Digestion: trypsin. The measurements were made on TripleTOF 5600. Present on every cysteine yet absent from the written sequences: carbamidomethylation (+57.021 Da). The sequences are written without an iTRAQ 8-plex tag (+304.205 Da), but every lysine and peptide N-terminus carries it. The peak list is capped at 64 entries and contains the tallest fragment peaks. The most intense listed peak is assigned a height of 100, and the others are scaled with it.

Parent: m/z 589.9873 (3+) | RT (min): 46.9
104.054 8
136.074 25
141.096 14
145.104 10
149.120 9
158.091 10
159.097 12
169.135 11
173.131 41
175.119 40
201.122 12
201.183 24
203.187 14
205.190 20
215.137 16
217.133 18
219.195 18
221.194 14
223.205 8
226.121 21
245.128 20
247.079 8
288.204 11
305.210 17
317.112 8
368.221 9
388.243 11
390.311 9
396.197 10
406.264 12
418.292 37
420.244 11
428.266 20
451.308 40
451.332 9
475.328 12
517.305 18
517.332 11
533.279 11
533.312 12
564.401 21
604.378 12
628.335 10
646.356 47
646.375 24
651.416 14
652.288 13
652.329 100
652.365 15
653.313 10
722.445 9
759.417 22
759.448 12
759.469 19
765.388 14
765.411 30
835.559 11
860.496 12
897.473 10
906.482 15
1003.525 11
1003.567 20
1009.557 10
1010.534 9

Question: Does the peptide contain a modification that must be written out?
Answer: No reportable modification.

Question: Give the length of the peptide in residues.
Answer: Length: 13 residues.

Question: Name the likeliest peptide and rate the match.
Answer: TMDLPFLEASALR (99%)

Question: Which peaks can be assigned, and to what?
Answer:
  104.054 immonium M
  158.091 y(1)-NH3
  175.119 y(1)
  288.204 y(2)
  406.264 b(1)
  428.266 y(4)-H2O
  517.305 y(5)
  628.335 y(6)-H2O
  646.356 y(6)
  652.329 b(3)
  759.448 y(7)
  765.411 b(4)
  1003.567 y(9)